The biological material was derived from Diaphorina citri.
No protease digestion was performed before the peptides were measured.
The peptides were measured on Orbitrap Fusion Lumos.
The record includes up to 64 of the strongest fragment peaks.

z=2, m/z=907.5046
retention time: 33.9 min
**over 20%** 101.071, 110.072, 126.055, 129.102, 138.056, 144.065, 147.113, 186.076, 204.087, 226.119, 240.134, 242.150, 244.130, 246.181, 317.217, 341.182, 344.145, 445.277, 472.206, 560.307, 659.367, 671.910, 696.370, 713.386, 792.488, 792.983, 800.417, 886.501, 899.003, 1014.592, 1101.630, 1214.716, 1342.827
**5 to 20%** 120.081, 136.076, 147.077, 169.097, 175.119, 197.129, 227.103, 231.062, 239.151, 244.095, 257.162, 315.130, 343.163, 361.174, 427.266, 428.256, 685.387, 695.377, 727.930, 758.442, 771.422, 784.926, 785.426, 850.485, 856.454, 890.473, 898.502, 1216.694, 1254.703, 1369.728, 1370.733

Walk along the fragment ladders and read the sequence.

The precursor appears at m/z 907.5046 with charge 2+; its neutral mass is 1812.995 Da.

y series, read from the C-terminus, beginning at water plus a proton (19.018):
y1 147.113: +128.095 = K
y2 246.181: +99.068 = V
y3 317.217: +71.036 = A
y4 445.277: +128.060 = Q
y5 560.307: +115.030 = D
y6 659.367: +99.060 = V
y7 758.442: +99.075 = V
y8 886.501: +128.059 = Q
y9 1014.592: +128.091 = K
y10 1101.630: +87.038 = S
y11 1214.716: +113.086 = L/I
y12 1342.827: +128.111 = K
MH+ exceeds the last y ion by 471.17, corresponding to a gap of unknown composition

Stepping through the b ions from the N-terminus, beginning from a proton (1.007):
b2 231.062: +230.055 = perhaps D + D
b3 344.145: +113.083 = L/I
b4 472.206: +128.061 = Q
b6 713.386: +241.180 = a gap, perhaps K + L/I
b7 800.417: +87.031 = S
b(n) 1254.703: +454.286 = a gap of unknown composition
b(n) 1369.728: +115.025 = D

Partial sequence: <gap 230.055>LQKLSKQVVDQAVK. Any L could be I.

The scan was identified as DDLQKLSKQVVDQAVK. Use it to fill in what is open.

230.055 Da is DD, whose residues add up to 230.054.
Calculated mass 1812.995 Da; observed 1812.995 Da.

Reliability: 0.99
Annotated peaks:
y1: 147.113
y2: 246.181
y3: 317.217
y4: 445.277
y5: 560.307
y6: 659.367
y7: 758.442
y8: 886.501
y9: 1014.592
y10: 1101.630
y11: 1214.716
y12: 1342.827
y12²⁺: 671.910
y14²⁺: 792.488
b2: 231.062
b3: 344.145
b4: 472.206
b6: 713.386
b7: 800.417
b11: 1254.703
b12: 1369.728
b14²⁺: 784.926
y1-H2O: 129.102
y4-H2O: 427.266
y4-NH3: 428.256
b6-H2O: 695.377
a6: 685.387
p-H2O²⁺: 898.502
p-NH3²⁺: 899.003
internal LQ: 242.150
internal DQ: 244.095
internal QK: 257.162
internal DQA: 315.130
internal VDQ: 343.163
imm(Q): 101.071
b14²⁺ M+1: 785.426
y14²⁺ M+1: 792.983
b12 M+1: 1370.733